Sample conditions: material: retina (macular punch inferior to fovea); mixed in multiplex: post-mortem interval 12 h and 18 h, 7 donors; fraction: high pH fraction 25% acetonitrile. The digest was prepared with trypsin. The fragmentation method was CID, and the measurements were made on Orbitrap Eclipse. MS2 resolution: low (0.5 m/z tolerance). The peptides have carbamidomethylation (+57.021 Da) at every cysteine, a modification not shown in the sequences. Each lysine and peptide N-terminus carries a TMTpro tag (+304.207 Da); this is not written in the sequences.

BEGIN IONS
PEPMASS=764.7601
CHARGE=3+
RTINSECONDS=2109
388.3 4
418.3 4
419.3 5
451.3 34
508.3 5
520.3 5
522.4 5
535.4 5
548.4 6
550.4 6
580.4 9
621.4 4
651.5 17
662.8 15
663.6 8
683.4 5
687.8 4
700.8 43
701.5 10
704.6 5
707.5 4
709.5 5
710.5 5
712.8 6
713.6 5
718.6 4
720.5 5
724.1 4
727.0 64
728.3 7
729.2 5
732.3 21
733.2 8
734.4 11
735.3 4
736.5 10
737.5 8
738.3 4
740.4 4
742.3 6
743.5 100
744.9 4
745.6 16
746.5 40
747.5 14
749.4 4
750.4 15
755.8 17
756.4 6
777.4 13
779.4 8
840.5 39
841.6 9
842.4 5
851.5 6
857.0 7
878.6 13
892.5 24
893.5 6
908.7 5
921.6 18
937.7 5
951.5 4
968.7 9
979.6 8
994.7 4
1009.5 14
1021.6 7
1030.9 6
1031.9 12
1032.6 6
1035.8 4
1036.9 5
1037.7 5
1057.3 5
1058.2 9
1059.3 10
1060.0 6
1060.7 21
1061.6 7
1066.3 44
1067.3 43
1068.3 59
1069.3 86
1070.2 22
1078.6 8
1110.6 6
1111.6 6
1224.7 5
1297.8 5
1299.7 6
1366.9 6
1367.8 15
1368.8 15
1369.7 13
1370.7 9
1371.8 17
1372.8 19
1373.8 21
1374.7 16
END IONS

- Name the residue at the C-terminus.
  Lysine [K].

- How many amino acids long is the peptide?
  Peptide length = 12 residues.

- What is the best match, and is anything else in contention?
  NTAADDKQPYEK
Confidence: high, 99%

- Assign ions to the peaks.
  419.3  b1
451.3  y1
520.3  b2
580.4  y2
662.8  b7(2+)
700.8  y6(2+)
727.0  b8(2+)
743.5  y3
777.4  b5
840.5  y4
841.6  y4 M+1
851.5  y9(2+)
857.0  b10(2+)
892.5  b6
893.5  b6 M+1
921.6  b11(2+)
937.7  y11(2+)
951.5  y5-NH3
968.7  y5

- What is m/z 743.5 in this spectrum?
  The peak at m/z 743.5 is assigned to y3, which represents the last 3 residues (YEK), charge 1+.